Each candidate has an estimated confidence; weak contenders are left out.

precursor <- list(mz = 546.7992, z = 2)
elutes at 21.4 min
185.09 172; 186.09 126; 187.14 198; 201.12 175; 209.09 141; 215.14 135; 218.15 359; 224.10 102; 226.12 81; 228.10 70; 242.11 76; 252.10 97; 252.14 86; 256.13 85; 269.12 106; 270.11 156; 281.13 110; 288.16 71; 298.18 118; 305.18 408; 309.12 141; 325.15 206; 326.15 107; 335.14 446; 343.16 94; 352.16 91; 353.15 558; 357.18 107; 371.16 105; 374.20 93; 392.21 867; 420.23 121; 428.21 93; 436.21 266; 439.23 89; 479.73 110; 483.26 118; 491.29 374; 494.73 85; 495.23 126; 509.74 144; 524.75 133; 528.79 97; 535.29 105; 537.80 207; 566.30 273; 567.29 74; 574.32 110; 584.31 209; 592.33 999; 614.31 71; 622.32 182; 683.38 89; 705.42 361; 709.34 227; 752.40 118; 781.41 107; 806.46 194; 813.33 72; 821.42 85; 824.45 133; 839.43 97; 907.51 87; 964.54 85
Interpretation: QGTTLTVSSAK
ID confidence: about even, 50%
Also possible: QGTTITVSSAK [about even, 50%]
I/L variants: identical fragment masses.
Neutral mass: 1091.584 Da
Ion assignments (top candidate): 218.15: y2, 305.18: y3, 392.21: y4, 491.29: y5, 592.33: y6, 705.42: y7, 806.46: y8, 907.51: y9, 964.54: y10, 186.09: b2, 201.12: y2-NH3, 288.16: y3-NH3, 374.20: y4-H2O, 574.32: y6-H2O, 269.12: b3-H2O, 270.11: b3-NH3, 371.16: b4-NH3, 483.26: b5-H2O, 584.31: b6-H2O, 683.38: b7-H2O, 537.80: precursor-H2O++, 187.14: internal TL-CO, 215.14: internal TL

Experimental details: For digestion, trypsin was used. Instrument: Q Exactive (fragmentation by HCD).